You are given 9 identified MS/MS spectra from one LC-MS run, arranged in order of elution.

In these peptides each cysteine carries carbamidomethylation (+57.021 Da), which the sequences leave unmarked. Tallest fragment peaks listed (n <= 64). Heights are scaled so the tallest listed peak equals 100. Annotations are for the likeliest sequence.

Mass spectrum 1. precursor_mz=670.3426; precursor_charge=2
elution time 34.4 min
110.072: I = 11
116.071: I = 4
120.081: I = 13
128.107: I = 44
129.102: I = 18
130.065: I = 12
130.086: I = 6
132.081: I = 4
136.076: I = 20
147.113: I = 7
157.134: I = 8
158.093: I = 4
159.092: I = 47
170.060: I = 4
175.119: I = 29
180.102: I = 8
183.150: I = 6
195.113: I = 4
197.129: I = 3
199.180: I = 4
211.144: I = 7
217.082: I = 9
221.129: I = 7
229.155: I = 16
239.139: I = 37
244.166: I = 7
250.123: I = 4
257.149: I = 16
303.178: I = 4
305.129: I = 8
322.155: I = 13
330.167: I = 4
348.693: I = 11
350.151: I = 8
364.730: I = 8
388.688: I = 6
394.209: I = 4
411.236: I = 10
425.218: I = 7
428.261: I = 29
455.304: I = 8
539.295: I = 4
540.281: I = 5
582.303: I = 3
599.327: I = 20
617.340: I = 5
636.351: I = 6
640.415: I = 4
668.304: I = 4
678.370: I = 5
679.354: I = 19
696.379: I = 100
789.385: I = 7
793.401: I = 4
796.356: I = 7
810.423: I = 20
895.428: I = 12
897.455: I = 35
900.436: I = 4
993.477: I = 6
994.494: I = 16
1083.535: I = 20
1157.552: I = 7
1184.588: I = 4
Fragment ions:
128.107 a1
158.093 y1-NH3
159.092 Imm-W
175.119 y1
195.113 int. PP
229.155 a2
239.139 b2-H2O
257.149 b2
303.178 y3
348.693 y7 2+
394.209 int. PPAQ
425.218 b3-H2O
582.303 y6-NH3
599.327 y6
679.354 y7-NH3
696.379 y7
793.401 y8-NH3
810.423 y8
897.455 y9
1083.535 y10
1184.588 y11
Peptide: [Acetyl]-ITWSNPPAQGAR, 0.99
PTMs: acetylation on the N-terminus | Formula: C59H90N18O18 | Precursor error: +1.9 ppm

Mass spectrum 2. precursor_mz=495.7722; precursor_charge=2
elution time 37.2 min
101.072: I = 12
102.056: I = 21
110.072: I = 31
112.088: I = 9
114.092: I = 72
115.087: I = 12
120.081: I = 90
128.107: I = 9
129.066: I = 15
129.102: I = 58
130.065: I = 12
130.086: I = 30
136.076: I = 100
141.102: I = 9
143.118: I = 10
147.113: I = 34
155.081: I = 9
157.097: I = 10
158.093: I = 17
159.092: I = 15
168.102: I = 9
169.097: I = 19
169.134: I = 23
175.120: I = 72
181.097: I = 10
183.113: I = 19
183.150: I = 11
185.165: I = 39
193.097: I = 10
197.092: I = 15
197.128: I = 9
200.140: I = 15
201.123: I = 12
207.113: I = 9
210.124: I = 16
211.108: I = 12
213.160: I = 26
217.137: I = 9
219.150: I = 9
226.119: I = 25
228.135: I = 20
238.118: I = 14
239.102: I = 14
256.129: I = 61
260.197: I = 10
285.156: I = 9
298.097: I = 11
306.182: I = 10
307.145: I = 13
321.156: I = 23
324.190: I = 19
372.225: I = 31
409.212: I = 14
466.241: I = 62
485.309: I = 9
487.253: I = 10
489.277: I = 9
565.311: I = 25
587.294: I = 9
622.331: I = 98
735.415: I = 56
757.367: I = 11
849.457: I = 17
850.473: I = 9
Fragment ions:
101.072 int. GA-CO
112.088 Imm-R-NH3
114.092 a1
129.066 int. GA
129.102 int. GV-CO
136.076 Imm-Y
157.097 int. GV
158.093 y1-NH3
175.120 y1
228.135 a2
238.118 b2-H2O
239.102 b2-NH3
256.129 b2
285.156 int. NLG
321.156 y2-NH3
466.241 y4
487.253 prec-NH3 2+
565.311 y5
622.331 y6
735.415 y7
849.457 y8
Peptide: [Acetyl]-VNLGVGAYR, 0.99
PTMs: acetylation on the N-terminus | Formula: C44H71N13O13 | Precursor error: +0.4 ppm

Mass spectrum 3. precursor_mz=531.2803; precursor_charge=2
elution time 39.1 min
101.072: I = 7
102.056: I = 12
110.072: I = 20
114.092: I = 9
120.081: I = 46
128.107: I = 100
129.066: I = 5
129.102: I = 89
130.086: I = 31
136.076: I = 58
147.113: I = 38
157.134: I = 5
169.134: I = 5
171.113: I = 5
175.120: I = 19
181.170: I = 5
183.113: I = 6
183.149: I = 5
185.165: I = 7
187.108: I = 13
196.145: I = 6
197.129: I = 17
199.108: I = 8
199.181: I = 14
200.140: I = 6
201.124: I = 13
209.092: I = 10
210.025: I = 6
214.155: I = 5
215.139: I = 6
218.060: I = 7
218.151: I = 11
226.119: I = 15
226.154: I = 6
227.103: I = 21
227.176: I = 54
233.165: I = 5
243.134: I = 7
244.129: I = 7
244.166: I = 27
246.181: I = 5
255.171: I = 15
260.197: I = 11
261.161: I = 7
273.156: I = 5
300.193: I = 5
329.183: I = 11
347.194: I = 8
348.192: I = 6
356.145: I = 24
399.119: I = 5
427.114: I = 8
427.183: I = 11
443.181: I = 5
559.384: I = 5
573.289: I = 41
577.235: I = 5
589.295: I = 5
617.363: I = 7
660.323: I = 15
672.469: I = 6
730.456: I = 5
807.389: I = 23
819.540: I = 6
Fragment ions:
102.056 Imm-E
120.081 Imm-F
128.107 a1
129.102 y1-H2O
130.086 y1-NH3
147.113 y1
199.108 int. PE-CO
200.140 y2-H2O
201.124 y2-NH3
209.092 int. PE-H2O
218.151 y2
227.103 int. PE
227.176 a2
255.171 b2
329.183 y3-H2O
347.194 y3
356.145 int. PEE
427.183 int. PEEA
443.181 int. SPEE
573.289 y5
660.323 y6
807.389 y7
Peptide: [Acetyl]-IVFSPEEAK, 0.99
PTMs: acetylation on the N-terminus | Formula: C49H76N10O16 | Precursor error: +1.9 ppm

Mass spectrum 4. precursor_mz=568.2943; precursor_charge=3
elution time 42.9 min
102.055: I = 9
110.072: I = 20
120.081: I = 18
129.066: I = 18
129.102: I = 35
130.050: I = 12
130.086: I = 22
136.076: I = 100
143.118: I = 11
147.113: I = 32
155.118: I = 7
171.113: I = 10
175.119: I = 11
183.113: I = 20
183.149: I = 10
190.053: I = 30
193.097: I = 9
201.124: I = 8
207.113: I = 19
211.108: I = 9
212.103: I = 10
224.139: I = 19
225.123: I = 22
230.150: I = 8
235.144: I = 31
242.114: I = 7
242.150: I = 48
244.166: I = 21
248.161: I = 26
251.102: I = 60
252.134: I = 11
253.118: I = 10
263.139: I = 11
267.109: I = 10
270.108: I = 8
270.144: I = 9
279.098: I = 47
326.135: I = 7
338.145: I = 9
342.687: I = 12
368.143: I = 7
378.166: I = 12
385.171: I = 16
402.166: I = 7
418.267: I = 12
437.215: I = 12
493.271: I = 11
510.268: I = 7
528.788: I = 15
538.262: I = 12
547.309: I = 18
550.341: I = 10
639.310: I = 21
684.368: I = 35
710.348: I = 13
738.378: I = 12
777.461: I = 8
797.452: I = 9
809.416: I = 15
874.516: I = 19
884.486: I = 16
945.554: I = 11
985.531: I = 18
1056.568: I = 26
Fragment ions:
102.055 Imm-E
110.072 Imm-H
129.066 a1
129.102 y1-H2O
130.086 y1-NH3
136.076 Imm-Y
143.118 int. VA-CO
147.113 y1
171.113 int. VA
201.124 y4-NH3 2+
230.150 y2-H2O
235.144 int. YV-CO
242.150 a2
248.161 y2
251.102 int. DY-CO
252.134 b2-H2O
253.118 b2-NH3
263.139 int. YV
267.109 int. HE
270.144 b2
279.098 int. DY
338.145 int. HEA
342.687 y6 2+
368.143 b3-NH3
378.166 int. DYV
385.171 b3
418.267 y4
437.215 int. HEAV
493.271 y9 2+
528.788 y10 2+
547.309 y5
684.368 y6
797.452 y7
884.486 y8
985.531 y9
1056.568 y10
Peptide: [Acetyl]-NLDYVATSIHEAVTK, 0.99
PTMs: acetylation on the N-terminus | Formula: C75H119N19O26 | Precursor error: +2.2 ppm

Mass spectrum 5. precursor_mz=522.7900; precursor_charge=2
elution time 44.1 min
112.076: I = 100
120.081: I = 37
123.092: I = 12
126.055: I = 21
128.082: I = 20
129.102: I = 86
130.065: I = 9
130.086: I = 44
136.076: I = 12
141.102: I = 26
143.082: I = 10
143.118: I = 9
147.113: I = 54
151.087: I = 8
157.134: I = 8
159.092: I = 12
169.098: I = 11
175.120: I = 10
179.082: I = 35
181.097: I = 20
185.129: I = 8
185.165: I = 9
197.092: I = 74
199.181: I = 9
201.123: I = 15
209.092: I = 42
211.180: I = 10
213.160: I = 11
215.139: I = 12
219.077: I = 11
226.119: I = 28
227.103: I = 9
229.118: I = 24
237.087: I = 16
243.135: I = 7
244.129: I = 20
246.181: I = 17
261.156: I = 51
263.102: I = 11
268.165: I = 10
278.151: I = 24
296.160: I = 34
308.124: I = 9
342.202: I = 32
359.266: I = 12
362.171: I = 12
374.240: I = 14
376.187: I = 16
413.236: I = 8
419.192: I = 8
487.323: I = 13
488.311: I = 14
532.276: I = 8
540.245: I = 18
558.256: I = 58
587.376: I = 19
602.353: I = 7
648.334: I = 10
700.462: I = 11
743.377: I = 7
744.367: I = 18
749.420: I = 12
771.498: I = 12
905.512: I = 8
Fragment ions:
112.076 a1
120.081 Imm-F
129.102 y1-H2O
130.086 y1-NH3
147.113 y1
169.098 a2
179.082 b2-H2O
197.092 b2
201.123 int. DL-CO
229.118 int. DL
244.129 y2-NH3
261.156 y2
263.102 int. FD
268.165 a3
278.151 b3-H2O
296.160 b3
342.202 int. DLI
362.171 int. VFD
374.240 y3
376.187 int. FDL
419.192 int. GVFD
487.323 y4
540.245 b5-H2O
558.256 b5
602.353 y5
749.420 y6
905.512 y8
Peptide: [Acetyl]-PGVFDLINK, 0.99
PTMs: acetylation on the N-terminus | Formula: C49H77N11O14 | Precursor error: +0.3 ppm

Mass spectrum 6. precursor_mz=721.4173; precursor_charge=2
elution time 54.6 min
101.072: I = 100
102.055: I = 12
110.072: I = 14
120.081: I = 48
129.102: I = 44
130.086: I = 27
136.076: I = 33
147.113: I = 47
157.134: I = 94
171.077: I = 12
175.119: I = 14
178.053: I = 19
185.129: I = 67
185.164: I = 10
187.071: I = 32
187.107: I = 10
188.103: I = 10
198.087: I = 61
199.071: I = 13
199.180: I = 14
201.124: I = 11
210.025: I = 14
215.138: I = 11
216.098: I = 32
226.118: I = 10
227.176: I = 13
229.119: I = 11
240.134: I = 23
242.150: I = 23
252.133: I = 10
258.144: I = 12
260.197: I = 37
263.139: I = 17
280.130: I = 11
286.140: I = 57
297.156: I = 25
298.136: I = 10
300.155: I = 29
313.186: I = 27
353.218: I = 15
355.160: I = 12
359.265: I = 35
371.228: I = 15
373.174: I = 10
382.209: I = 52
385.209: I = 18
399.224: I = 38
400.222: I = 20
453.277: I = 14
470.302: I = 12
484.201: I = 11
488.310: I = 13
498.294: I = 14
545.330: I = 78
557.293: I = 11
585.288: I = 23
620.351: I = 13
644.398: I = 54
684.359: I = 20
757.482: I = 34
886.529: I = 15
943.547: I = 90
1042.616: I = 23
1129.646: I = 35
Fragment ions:
101.072 Imm-Q
102.055 Imm-E
129.102 y1-H2O
130.086 y1-NH3
147.113 y1
157.134 a2
185.129 b2
187.071 int. GQ[Deamidated]
187.107 int. SV
188.103 int. QS-CO
198.087 int. QS-H2O
201.124 int. EV-CO
216.098 int. QS
229.119 int. EV
242.150 int. LQ
260.197 y2
286.140 int. VGQ[Deamidated]
300.155 int. GQ[Deamidated]I
313.186 b3
359.265 y3
373.174 int. SVGQ[Deamidated]
382.209 b4-H2O
385.209 int. VGEV
399.224 int. VGQ[Deamidated]I
400.222 b4
470.302 y4-H2O
488.310 y4
545.330 y5
620.351 y12-H2O 2+
644.398 y6
757.482 y7
886.529 y8
943.547 y9
1042.616 y10
1129.646 y11
Peptide: ALQSVGQ[Deamidated]IVGEVLK, 0.99
PTMs: deamidation on Q7 | Formula: C64H112N16O21 | Precursor error: +0.9 ppm

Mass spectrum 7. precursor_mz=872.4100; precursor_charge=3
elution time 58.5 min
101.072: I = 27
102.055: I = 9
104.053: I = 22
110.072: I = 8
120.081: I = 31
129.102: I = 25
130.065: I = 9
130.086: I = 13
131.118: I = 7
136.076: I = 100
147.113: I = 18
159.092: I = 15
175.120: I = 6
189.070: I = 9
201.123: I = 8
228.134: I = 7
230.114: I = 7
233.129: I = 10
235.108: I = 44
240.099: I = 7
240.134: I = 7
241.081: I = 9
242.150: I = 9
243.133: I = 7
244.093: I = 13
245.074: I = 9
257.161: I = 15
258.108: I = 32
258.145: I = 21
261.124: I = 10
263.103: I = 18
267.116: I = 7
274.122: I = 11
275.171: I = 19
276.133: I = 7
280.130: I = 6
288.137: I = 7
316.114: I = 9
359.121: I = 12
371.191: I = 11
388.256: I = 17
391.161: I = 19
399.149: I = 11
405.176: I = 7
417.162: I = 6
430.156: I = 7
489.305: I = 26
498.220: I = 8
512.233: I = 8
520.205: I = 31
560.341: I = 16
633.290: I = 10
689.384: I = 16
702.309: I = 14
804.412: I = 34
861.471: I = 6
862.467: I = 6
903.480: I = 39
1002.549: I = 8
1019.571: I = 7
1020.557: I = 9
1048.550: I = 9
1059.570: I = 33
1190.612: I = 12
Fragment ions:
101.072 Imm-Q
102.055 Imm-E
104.053 Imm-M
120.081 Imm-F
129.102 y1-H2O
130.086 y1-NH3
136.076 Imm-Y
147.113 y1
189.070 int. MG
201.123 int. LS
228.134 int. LN
230.114 int. QE-CO
235.108 a2
240.099 int. QE-H2O
242.150 int. LQ
243.133 int. EL
244.093 int. NE
257.161 y2-H2O
258.108 int. QE
258.145 y2-NH3
263.103 b2
275.171 y2
276.133 int. FQ
288.137 int. MGV
316.114 int. EDA
359.121 int. NED
371.191 int. QEL
388.256 y3
391.161 b3
405.176 int. FQE
417.162 int. DEAT
430.156 int. NEDA
489.305 y4
520.205 b4
560.341 y5
633.290 b5
689.384 y6
702.309 b6-H2O
804.412 y7
903.480 y8
1002.549 y9
1059.570 y10
1190.612 y11
Peptide: DFQELSLNEDAYMGVVDEATLQK, 0.99
PTMs: none | Formula: C113H175N27O42S | Precursor error: -1.0 ppm

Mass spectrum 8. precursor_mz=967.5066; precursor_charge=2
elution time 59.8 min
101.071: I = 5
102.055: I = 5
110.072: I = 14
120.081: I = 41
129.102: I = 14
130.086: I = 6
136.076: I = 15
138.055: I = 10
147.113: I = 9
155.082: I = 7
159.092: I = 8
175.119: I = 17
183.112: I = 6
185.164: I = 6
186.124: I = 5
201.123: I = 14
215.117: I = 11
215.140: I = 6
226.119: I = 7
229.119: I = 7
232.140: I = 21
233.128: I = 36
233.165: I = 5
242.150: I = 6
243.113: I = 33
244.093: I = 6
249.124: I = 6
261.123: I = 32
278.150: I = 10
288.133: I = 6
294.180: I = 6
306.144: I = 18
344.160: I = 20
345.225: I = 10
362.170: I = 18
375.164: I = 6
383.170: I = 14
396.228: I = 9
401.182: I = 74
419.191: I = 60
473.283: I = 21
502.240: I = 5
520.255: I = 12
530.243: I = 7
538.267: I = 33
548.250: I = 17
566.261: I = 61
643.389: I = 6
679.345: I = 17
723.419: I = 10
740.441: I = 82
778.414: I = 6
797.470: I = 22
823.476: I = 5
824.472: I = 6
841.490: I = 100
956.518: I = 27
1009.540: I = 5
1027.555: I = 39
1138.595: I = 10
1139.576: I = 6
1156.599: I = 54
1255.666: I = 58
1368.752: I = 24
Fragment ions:
101.071 Imm-Q
102.055 Imm-E
120.081 Imm-F
155.082 int. PG
175.119 y1
201.123 int. VE-CO
229.119 int. VE
232.140 y2
233.128 a2
242.150 int. IQ
243.113 b2-H2O
249.124 int. FT
261.123 b2
288.133 int. FTG-H2O
306.144 int. FTG
344.160 b3-H2O
345.225 y3
362.170 b3
396.228 int. PGIQ
401.182 b4-H2O
419.191 b4
473.283 y4
538.267 a5
548.250 b5-H2O
566.261 b5
643.389 y6
679.345 b6
723.419 y7-NH3
740.441 y7
778.414 b7
823.476 y8-H2O
841.490 y8
956.518 y9
1009.540 y10-H2O
1027.555 y10
1138.595 y11-H2O
1139.576 y11-NH3
1156.599 y11
1255.666 y12
1368.752 y13
Peptide: [Acetyl]-AFTGFIVEADTPGIQIGR, 0.99
PTMs: acetylation on the N-terminus | Formula: C88H136N22O27 | Precursor error: +2.1 ppm

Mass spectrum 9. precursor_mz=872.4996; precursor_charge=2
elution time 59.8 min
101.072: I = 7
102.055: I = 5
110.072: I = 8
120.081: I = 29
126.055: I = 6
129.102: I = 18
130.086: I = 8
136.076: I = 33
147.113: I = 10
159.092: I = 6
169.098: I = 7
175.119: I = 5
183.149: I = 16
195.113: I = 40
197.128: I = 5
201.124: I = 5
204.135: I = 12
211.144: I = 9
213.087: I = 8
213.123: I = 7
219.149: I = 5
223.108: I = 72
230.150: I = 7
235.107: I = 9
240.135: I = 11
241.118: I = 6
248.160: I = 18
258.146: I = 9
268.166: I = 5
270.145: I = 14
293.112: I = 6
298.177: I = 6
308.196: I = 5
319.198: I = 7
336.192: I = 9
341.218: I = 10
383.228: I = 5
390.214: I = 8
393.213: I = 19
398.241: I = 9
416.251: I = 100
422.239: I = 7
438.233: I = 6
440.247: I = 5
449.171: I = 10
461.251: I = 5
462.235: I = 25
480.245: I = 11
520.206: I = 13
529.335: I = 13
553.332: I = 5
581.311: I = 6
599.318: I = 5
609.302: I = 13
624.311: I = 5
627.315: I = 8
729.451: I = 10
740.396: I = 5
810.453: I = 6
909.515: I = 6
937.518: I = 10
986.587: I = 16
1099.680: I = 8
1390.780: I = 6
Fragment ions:
120.081 Imm-F
129.102 y1-H2O
130.086 y1-NH3
147.113 y1
169.098 int. PA
183.149 int. PI-CO
201.124 int. SL
211.144 int. PI
213.123 a2
223.108 b2-H2O
230.150 y2-H2O
235.107 int. SF
240.135 int. IGS-H2O
241.118 b2
248.160 y2
258.146 int. IGS
268.166 int. PIG
270.145 int. PAT
319.198 y3
336.192 b3-H2O
383.228 int. LPAT
393.213 b4-H2O
398.241 y4-H2O
416.251 y4
480.245 b5-H2O
529.335 y5
627.315 b6-H2O
729.451 y7
740.396 b7-H2O
986.587 y10
1099.680 y11
Peptide: [Acetyl]-TPIGSFLGSLSLLPATK, 0.99
PTMs: acetylation on the N-terminus | Formula: C81H134N18O24 | Precursor error: +1.6 ppm

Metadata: Organism of origin: Homo sapiens. Conditions of this sample: material: ejaculated spermatozoa. Proteolysis was carried out with trypsin. The spectra were recorded with HCD fragmentation.